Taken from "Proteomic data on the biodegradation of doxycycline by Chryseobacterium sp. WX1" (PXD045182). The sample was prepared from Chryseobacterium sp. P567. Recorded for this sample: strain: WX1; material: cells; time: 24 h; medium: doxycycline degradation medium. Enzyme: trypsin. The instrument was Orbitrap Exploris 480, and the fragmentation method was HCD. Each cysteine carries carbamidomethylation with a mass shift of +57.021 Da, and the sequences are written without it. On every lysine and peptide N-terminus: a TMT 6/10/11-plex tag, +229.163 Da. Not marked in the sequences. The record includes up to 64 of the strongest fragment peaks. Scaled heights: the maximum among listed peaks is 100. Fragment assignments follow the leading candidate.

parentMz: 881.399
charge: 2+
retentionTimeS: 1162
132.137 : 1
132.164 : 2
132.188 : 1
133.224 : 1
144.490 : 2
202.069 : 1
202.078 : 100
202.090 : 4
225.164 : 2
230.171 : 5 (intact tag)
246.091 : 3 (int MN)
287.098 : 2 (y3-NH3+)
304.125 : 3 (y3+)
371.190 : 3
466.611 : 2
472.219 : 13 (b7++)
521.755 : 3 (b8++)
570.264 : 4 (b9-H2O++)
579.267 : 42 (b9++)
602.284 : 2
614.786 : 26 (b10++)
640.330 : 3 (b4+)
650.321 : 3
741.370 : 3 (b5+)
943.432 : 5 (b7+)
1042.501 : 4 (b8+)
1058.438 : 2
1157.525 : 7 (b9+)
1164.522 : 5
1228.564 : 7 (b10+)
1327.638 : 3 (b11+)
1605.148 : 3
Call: SGHETSDVDAVMNGN
Match confidence: almost certain, 99%
Mods: only the fixed ones | Formula: C67[13C]4H113N20[15N]O29S | Explained intensity: 50% | Bonds covered: 8 of 14 | Protein match: Peptide chain release factor 2 (prfB, A0A5R9PND7) | Cleavage: one end was not made by the enzyme | Order taken from the database: S1-E4, S6-D7, N13-N15